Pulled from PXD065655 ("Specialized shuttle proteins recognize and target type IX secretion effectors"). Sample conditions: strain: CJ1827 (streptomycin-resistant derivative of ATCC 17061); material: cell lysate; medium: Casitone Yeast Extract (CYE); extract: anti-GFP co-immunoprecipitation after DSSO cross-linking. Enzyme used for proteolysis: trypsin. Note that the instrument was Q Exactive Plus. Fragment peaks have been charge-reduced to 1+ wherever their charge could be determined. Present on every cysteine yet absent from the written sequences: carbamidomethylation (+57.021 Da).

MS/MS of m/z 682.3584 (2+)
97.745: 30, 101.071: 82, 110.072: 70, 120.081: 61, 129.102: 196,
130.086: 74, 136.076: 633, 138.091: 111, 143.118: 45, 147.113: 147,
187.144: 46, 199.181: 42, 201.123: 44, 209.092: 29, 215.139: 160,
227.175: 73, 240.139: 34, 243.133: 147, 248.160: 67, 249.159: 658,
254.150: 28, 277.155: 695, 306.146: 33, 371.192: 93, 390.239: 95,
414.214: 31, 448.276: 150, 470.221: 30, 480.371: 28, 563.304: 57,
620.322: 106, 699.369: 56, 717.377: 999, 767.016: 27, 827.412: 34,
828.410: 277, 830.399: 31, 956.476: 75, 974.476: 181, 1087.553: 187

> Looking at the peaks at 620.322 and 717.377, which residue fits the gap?
The residue mass of proline (P) is 97.053, which matches the gap of 97.055.

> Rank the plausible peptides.
YLIEQPGN[Deamidated]SITK (confidence 99%)

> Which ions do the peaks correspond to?
717.377 -> y7+ | 277.155 -> b2+ | 249.159 -> a2+ | 136.076 -> imm Y | 828.410 -> y8-NH3+ | 129.102 -> y1-H2O+ | 1087.553 -> y10+ | 974.476 -> y9+ | 215.139 -> internal IT | 448.276 -> y4+ | 147.113 -> y1+ | 243.133 -> internal IE | 620.322 -> y6+ | 390.239 -> b3+ | 371.192 -> internal IEQ | 101.071 -> imm Q | 956.476 -> y9-H2O+ | 130.086 -> y1-NH3+ | 227.175 -> internal LI | 248.160 -> y2+ | 563.304 -> y5+ | 699.369 -> y7-H2O+ | 187.144 -> internal IT-CO | 201.123 -> internal SI | 199.181 -> internal LI-CO | 414.214 -> y8-H2O++ | 470.221 -> internal PGN[Deamidated]SI

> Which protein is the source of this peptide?
Ankyrin (Fjoh_4067, A5FCJ6), residues 76 to 87.

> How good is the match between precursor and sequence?
The calculated value is m/z 682.3588, and the resulting error is -0.6 ppm.

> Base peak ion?
The peak at m/z 717.377 is the ion y7+, which here means the last 7 residues (PGNSITK), charge 1+.